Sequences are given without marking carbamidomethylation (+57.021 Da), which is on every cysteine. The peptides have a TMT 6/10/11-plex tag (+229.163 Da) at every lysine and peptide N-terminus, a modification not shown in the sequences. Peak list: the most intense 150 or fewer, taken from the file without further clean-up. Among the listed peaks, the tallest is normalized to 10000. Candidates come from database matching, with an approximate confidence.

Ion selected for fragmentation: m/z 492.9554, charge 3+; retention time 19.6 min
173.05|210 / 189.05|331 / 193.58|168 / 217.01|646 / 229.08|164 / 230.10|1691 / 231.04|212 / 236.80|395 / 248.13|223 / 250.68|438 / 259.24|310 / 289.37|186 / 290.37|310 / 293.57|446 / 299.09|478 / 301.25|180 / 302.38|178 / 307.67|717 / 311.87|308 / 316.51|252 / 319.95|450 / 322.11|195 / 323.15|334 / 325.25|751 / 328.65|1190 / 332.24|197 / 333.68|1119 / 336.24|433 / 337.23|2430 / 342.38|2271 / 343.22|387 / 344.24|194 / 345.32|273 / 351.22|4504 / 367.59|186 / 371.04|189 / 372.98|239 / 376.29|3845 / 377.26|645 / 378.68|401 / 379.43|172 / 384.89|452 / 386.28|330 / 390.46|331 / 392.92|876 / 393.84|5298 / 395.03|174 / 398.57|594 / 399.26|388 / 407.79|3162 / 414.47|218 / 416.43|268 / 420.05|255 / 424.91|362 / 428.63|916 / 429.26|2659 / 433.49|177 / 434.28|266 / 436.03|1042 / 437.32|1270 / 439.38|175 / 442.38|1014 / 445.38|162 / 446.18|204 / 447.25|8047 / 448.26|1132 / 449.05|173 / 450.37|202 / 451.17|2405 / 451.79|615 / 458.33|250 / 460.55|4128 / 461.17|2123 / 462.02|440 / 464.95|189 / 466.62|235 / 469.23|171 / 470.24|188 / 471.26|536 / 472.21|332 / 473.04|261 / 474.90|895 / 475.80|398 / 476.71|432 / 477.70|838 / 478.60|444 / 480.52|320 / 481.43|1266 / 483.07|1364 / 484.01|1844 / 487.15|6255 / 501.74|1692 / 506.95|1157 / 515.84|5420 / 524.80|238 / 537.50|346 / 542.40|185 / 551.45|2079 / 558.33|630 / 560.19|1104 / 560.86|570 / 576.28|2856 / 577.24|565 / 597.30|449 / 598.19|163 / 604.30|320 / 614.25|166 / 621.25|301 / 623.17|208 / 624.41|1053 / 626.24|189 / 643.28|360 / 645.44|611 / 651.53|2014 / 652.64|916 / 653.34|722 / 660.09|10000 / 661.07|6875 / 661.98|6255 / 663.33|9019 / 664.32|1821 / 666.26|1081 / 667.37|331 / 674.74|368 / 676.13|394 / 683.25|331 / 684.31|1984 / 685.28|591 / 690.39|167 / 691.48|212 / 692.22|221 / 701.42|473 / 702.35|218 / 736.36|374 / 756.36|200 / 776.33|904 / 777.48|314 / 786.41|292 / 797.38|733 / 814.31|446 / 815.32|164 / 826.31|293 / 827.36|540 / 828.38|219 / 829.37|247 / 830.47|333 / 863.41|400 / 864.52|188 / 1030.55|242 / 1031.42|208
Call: RNNSISEAK (99%)
PTMs: only the fixed ones
Chemical formula: C56[13C]8H111N17[15N]2O20
Monoisotopic mass: 1475.8462 Da
Precursor mass error: -1.2 ppm
Protein match: 1-phosphatidylinositol 4,5-bisphosphate phosphodiesterase beta-3 (Plcb3, P51432)
Protein positions: 1102-1110
Order not shown by the fragments: none
What each peak is:
* 342.38 = b(4)-H2O++
* 351.22 = b(4)++
* 376.29 = y(1)
* 377.26 = y(1) 13C
* 386.28 = b(1)
* 407.79 = b(5)++
* 429.26 = y(2)-H2O
* 442.38 = b(6)-H2O++
* 447.25 = y(2)
* 448.26 = y(2) 13C
* 451.17 = b(6)++
* 487.15 = precursor-H2O+++
* 506.95 = b(7)-H2O++
* 515.84 = b(7)++
* 551.45 = b(8)++
* 576.28 = y(3)
* 577.24 = y(3) 13C
* 663.33 = y(4)
* 664.32 = y(4) 13C
* 701.42 = b(4)
* 702.35 = b(4) 13C
* 776.33 = y(5)
* 777.48 = y(5) 13C
* 863.41 = y(6)
* 864.52 = y(6) 13C
* 1030.55 = b(7)

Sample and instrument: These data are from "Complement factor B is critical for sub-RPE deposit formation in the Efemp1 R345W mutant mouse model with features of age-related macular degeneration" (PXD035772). Species sampled: Mus musculus. Proteins were proteolysed with trypsin. The instrument was Orbitrap Fusion Lumos, and the fragmentation method was CID. MS2 resolution: low (0.5 m/z tolerance).